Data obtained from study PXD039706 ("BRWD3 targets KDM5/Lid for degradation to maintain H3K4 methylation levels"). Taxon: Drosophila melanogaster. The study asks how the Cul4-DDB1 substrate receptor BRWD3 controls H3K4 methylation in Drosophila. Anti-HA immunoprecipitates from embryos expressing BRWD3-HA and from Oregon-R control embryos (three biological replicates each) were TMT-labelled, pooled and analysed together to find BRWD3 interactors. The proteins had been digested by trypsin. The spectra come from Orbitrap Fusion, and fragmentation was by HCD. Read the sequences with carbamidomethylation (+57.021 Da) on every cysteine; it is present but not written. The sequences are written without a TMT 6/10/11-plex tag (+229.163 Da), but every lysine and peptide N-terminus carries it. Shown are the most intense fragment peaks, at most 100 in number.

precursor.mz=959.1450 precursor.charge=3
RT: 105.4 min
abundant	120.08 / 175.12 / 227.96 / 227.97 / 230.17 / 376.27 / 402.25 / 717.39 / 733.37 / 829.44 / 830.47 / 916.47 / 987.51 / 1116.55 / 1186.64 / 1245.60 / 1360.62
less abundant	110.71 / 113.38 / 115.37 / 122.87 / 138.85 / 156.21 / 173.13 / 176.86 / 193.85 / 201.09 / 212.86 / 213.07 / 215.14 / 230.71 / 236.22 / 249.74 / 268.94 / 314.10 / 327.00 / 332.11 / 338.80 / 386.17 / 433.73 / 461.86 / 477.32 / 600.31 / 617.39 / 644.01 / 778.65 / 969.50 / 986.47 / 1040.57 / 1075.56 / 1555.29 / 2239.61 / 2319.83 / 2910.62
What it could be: {"WLGNESAEEDDTLENLLSLDNLR": "99%"}
Mods: only the fixed ones; Theoretical neutral mass: 2874.4086 Da; Mass error: +1.6 ppm; Explained intensity: 43%; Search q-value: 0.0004; Organism: Drosophila melanogaster; Measured neutral mass: 2874.413 Da
Annotation:
y1: 175.12
intact tag: 230.17
DDT-H2O internal: 314.10
DDT internal: 332.11
y3: 402.25
y6: 717.39
b5: 829.44
y7: 830.47
b6: 916.47
b7-H2O: 969.50
b7: 987.51
y9-NH3: 1040.57
b8: 1116.55
y10: 1186.64
b9: 1245.60
b10: 1360.62